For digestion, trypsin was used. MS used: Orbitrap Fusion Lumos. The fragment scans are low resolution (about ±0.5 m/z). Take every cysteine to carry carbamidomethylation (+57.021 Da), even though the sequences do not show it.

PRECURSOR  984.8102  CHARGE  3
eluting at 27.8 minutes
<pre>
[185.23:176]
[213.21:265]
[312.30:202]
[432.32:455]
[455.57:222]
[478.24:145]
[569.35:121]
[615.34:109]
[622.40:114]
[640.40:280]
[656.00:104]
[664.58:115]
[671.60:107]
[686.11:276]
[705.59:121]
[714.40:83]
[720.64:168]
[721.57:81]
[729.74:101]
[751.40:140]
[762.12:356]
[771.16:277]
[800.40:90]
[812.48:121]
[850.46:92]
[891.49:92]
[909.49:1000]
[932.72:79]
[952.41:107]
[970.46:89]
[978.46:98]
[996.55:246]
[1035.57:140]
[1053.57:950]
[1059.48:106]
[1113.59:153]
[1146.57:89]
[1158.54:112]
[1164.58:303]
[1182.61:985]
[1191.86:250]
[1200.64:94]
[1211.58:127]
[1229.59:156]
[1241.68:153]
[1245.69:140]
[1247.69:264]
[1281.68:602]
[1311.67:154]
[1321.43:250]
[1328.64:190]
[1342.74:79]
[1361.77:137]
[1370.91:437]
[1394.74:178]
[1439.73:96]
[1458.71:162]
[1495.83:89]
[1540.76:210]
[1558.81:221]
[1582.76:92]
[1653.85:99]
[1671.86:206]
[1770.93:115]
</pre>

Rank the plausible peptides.
IVVMQGGYHGAQESTLVEGSPGDAHPSTK (99%)

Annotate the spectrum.
a2 at 185.23, b2 at 213.21, b3 at 312.30, y4 at 432.32, y9++ at 455.57, y5 at 569.35, y6-H2O at 622.40, y6 at 640.40, b13++ at 686.11, b14-H2O++ at 720.64, b14++ at 729.74, b15-H2O++ at 771.16, y8 at 812.48, y9-H2O at 891.49, y9 at 909.49, y10 at 996.55, y11-H2O at 1035.57, y11 at 1053.57, b11 at 1113.59, y12-H2O at 1164.58, y12 at 1182.61, y24++ at 1191.86, b12 at 1241.68, y13 at 1281.68, y26++ at 1321.43, a13 at 1342.74, y27-H2O++ at 1361.77, y27++ at 1370.91, y14 at 1394.74, b14-H2O at 1439.73, y15 at 1495.83, b15-H2O at 1540.76, b15 at 1558.81, y16 at 1582.76, b16-H2O at 1653.85, b16 at 1671.86, b17 at 1770.93

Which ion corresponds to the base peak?
m/z: 909.49 | Ion: y9 | Description: the last 9 residues (PGDAHPSTK), charge 1+

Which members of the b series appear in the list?
b2, b3, b11, b12, b13, b14, b15, b16 and b17.

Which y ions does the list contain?
y4, y5, y6, y8, y9, y10, y11, y12, y13, y14, y15, y16, y24, y26 and y27.